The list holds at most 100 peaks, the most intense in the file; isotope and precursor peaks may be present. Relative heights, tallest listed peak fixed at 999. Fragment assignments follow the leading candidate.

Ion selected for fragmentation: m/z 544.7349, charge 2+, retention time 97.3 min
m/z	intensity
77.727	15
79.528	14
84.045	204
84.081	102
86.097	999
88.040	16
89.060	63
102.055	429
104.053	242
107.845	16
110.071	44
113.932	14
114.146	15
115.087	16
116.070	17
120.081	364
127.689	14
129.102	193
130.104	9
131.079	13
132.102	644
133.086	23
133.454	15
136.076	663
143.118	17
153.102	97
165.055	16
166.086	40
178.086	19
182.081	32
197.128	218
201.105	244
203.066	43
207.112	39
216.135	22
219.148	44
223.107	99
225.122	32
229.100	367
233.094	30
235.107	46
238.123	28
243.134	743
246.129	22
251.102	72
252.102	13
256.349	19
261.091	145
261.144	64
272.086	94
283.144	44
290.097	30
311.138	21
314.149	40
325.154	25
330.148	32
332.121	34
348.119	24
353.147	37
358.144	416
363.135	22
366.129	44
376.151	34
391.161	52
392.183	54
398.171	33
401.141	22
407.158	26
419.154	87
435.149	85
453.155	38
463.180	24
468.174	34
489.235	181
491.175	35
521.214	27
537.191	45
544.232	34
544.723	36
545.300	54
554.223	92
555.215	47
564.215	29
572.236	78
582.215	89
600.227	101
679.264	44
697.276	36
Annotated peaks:
ion	m/z
y1 +L	132.102
y2 +E	261.144
y3 +M	392.183
y4 +P	489.235
b2 +YS	251.102
b3 +D	366.129
b4 +S	453.155
b5 +F	600.227
b6 +P	697.276
y2-H2O	243.134
b2-H2O	233.094
b3-H2O	348.119
b4-H2O	435.149
b5-H2O	582.215
b6-H2O	679.264
a2	223.107
a5	572.236
PM-CO internal	201.105
SD internal	203.066
SF-CO internal	207.112
PM internal	229.100
SF internal	235.107
ME internal	261.091
SDS-H2O internal	272.086
SDS internal	290.097
PME internal	358.144
immonium E-H2O	84.045
immonium L/I	86.097
immonium D	88.040
immonium E	102.055
immonium M	104.053
immonium F	120.081
immonium Y	136.076
First choice: YSDSFPMEL (confidence 99%)
Modifications: none; Molecular formula: C49H69N9O17S; Cleavages seen: 7 of 8; From protein: Signal transducer and activator of transcription 3 (STAT3, P40763); Precursor neutral mass: 1087.455 Da; Stretches of unproven order: Y1-S2

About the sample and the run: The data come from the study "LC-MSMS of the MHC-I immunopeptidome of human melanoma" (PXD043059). Sample source (organism): Homo sapiens. The study maps the MHC class I immunopeptidome of human melanoma to identify tumor antigens for immunotherapy. HLA class I-bound peptides were immunopurified and sequenced by LC-MS/MS, and the peptides were identified against sample-specific databases built from RNA-sequencing. The deposited runs come from several melanoma samples (cell lines or tumor tissues), each injected once or twice, with no treatment groups. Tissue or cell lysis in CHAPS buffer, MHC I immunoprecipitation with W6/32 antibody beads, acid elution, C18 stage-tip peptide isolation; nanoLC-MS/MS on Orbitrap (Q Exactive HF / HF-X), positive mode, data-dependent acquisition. Conditions of this sample: extract: MHC class I immunoprecipitated peptides. Note that the peptides were measured with no protease digestion.